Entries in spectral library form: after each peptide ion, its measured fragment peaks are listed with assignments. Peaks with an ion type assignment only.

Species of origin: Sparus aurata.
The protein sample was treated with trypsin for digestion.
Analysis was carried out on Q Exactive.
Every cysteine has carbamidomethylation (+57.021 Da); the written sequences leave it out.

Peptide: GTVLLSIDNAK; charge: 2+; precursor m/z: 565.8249
84.081	31	immonium K-NH3
86.097	60	immonium L/I
129.102	27	y1-H2O+
130.086	29	y1-NH3+
147.112	53	y1+
240.134	100	b3-H2O+
258.144	48	b3+
332.192	23	y3+
447.218	20	y4+
560.302	23	y5+
647.333	64	y6+
760.418	57	y7+
873.502	14	y8+
Probability: 0.99

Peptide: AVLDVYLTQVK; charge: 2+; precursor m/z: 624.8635
129.102	12	y1-H2O+
136.075	19	immonium Y
143.118	100	a2+
147.113	7	y1+
171.112	70	b2+
201.123	6	internal-LD-CO
229.118	22	internal-LD
230.113	12	internal-TQ
246.181	12	y2+
277.154	8	internal-YL
284.197	9	b3+
328.186	24	internal-VLD
356.228	11	y3-H2O+
357.212	10	y3-NH3+
374.239	9	y3+
378.165	11	internal-DVY
399.222	18	b4+
475.286	23	y4+
588.370	36	y5+
751.432	42	y6+
850.500	19	y7+
965.526	23	y8+
1078.606	24	y9+
Probability: 0.99

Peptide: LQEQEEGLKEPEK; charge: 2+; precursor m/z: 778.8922
129.102	100	y1-H2O+
130.085	20	y1-NH3+
147.112	69	y1+
225.122	27	b2-NH3+
227.101	21	internal-EP
242.148	67	b2+
258.107	25	internal-QE
276.154	26	y2+
371.191	22	b3+
373.206	74	y3+
484.238	19	y4-H2O+
502.249	21	y4+
630.343	14	y5+
658.318	18	y11++
713.839	20	y12-NH3++
800.449	34	y7+
929.492	15	y8+
1058.533	36	y9+
1184.579	27	b10+
1315.628	44	y11+
Probability: 0.99